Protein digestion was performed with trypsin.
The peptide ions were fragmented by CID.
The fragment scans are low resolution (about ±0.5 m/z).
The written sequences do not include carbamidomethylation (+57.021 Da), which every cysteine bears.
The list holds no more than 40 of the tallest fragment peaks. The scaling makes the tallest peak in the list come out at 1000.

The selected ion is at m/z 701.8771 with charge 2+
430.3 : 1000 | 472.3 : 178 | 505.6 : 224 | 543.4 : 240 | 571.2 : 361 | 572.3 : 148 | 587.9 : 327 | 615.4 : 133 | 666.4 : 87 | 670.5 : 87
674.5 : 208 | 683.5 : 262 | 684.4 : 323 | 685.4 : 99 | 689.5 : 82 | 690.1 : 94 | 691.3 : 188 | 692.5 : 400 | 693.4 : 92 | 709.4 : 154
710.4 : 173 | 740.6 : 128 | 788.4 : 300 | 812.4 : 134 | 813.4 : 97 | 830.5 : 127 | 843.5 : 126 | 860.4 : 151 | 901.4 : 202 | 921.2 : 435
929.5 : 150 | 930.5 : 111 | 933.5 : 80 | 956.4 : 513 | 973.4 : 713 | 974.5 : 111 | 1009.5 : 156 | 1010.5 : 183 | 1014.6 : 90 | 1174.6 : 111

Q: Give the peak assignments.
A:
y4 430.3
y5 543.4
y6 674.5
y7 788.4
y8 901.4
y9 1014.6
y10 1174.6
y10(2+) 587.9
b5 615.4
b7 860.4
b8 973.4
b7-NH3 843.5
b8-NH3 956.4
p-H2O(2+) 692.5
b8 13C 974.5

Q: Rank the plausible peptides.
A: VECLLNMLPSVK - secure

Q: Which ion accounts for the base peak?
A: The signal at m/z 430.3 is annotated y4: the last 4 residues (PSVK), charge 1+.